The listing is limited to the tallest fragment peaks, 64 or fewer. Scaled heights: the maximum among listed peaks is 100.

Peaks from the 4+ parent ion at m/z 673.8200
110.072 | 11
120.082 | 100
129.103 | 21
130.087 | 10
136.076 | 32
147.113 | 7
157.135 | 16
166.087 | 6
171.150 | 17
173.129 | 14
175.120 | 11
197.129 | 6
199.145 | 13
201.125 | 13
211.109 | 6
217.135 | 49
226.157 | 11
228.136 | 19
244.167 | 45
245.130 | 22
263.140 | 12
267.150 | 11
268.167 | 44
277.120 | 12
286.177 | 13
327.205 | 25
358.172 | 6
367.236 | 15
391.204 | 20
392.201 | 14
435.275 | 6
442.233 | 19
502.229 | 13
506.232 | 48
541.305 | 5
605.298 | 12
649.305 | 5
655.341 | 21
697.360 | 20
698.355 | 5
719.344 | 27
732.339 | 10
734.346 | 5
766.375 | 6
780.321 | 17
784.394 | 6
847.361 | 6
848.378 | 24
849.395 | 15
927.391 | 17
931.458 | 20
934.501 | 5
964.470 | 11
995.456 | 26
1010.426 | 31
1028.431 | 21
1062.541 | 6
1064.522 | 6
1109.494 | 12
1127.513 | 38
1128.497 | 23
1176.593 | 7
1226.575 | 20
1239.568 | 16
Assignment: YDTREDFTVVVQPFFENVDM[Oxidation]PK
ID confidence: 99%
Not ruled out: -
Chemical formula: C122H178N28O39S; Theoretical neutral mass: 2691.2527 Da; Precursor error: -0.7 ppm; Bond coverage: 14 of 21; Precursor neutral mass: 2691.251 Da; Residues the ladder does not order: Y1-D6, V11-Q12, P13-F14
Fragment assignments:
110.072 | 11 ?
120.082 | 100 immonium F
129.103 | 21 y1-H2O
130.087 | 10 y1-NH3
136.076 | 32 immonium Y
147.113 | 7 y1
157.135 | 16 ?
166.087 | 6 ?
171.150 | 17 internal VV-CO
173.129 | 14 internal TV-CO
175.120 | 11 ?
197.129 | 6 ?
199.145 | 13 internal VV
201.125 | 13 internal TV
211.109 | 6 ?
217.135 | 49 internal PF-CO
226.157 | 11 y2-H2O
228.136 | 19 internal VQ
244.167 | 45 y2
245.130 | 22 internal PF
263.140 | 12 ?
267.150 | 11 ?
268.167 | 44 ?
277.120 | 12 internal FE
286.177 | 13 ?
327.205 | 25 y3-CH4SO
358.172 | 6 ?
367.236 | 15 ?
391.204 | 20 y3
392.201 | 14 internal PFF
435.275 | 6 ?
442.233 | 19 y4-CH4SO
502.229 | 13 internal DTRE
506.232 | 48 y4
541.305 | 5 y5-CH4SO
605.298 | 12 y5
649.305 | 5 ?
655.341 | 21 y6-CH4SO
697.360 | 20 ?
698.355 | 5 ?
719.344 | 27 y6
732.339 | 10 ?
734.346 | 5 ?
766.375 | 6 ?
780.321 | 17 b6
784.394 | 6 ?
847.361 | 6 ?
848.378 | 24 y7
849.395 | 15 ?
927.391 | 17 b7
931.458 | 20 y8-CH4SO
934.501 | 5 ?
964.470 | 11 ?
995.456 | 26 y8
1010.426 | 31 b8-H2O
1028.431 | 21 b8
1062.541 | 6 ?
1064.522 | 6 ?
1109.494 | 12 b9-H2O
1127.513 | 38 b9
1128.497 | 23 ?
1176.593 | 7 ?
1226.575 | 20 b10
1239.568 | 16 y10

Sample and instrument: Organism of origin: Homo sapiens. Proteolytic enzyme: trypsin. The experiment used HCD for fragmentation.